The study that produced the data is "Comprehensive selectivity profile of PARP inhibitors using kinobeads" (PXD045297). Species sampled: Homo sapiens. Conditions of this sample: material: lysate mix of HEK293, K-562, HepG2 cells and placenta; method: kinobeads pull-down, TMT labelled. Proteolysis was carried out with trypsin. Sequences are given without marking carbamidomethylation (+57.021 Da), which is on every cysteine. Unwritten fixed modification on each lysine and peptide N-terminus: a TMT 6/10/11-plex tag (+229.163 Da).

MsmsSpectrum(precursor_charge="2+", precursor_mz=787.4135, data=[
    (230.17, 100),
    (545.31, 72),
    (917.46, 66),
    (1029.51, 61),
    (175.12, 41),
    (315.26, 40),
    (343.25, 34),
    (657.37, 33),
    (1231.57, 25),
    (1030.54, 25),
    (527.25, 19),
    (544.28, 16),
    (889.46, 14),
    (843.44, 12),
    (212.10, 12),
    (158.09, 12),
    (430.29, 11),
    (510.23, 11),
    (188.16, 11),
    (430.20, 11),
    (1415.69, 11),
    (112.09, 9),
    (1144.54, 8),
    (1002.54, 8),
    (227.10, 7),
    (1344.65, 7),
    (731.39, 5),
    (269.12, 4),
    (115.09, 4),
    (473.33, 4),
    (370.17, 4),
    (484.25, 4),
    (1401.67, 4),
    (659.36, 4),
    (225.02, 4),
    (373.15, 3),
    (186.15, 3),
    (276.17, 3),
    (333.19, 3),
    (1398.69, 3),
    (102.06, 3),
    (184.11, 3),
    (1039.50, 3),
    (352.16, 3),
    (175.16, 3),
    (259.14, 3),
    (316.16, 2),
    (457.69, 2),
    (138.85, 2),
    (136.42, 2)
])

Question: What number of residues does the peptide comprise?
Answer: Peptide length = 12 residues.

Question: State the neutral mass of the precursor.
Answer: 1572.812 Da [(m/z − 1.00728) × 2].

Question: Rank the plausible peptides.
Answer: ISDWGELPNGTR [0.99]

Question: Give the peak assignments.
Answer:
175.12  y1
276.17  y2
333.19  y3
544.28  y5
657.37  y6
843.44  y8
1029.51  y9
1144.54  y10
1231.57  y11
343.25  b1
430.29  b2
545.31  b3
731.39  b4
917.46  b6
1030.54  b7
158.09  y1-NH3
259.14  y2-NH3
316.16  y3-NH3
430.20  y4-NH3
527.25  y5-NH3
315.26  a1
889.46  a6
1002.54  a7
184.11  internal PN-CO
212.10  internal PN
269.12  internal PNG
370.17  internal PNGT
373.15  internal WGE
102.06  E immonium
112.09  R-NH3 immonium
230.17  tag ion

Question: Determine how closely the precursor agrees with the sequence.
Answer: That is an error of +1.6 ppm, since the calculated m/z is 787.4122.

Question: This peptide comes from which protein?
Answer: Serine/threonine-protein kinase pim-1 (PIM1, P11309), residues 74 to 85.